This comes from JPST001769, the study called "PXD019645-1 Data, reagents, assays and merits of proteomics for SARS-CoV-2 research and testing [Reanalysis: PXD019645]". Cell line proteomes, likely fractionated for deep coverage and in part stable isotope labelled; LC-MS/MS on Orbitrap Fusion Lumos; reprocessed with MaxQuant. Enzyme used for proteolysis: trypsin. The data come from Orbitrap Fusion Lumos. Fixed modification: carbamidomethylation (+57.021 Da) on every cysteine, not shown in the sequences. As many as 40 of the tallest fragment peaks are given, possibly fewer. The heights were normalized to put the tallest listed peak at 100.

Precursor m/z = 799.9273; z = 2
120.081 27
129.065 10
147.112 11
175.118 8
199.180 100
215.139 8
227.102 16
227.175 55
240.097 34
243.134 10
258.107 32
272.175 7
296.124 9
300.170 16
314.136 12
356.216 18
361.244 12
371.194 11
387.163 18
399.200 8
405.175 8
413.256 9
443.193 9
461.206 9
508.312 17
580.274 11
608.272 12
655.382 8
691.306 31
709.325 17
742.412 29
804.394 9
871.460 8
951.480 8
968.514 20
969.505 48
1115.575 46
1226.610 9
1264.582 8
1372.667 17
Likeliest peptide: LIEQFPESFFTIK (confidence 99%)
PTMs: none; Matched intensity: 74%; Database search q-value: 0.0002; Neutral mass: 1597.840 Da
Annotation:
y1	147.112
y3	361.244
y4	508.312
y5	655.382
y6	742.412
y7	871.460
y8	968.514
y9	1115.575
y11	1372.667
b2	227.175
b3	356.216
y8-17	951.480
y10-17	1226.610
a2	199.180
TI internal	215.139
PE internal	227.102
EQ-18 internal	240.097
IE internal	243.134
EQ internal	258.107
PES-18 internal	296.124
PES internal	314.136
IEQ internal	371.194
EQF-18 internal	387.163
EQF internal	405.175
FPES internal	461.206
PESFF internal	608.272
immonium F	120.081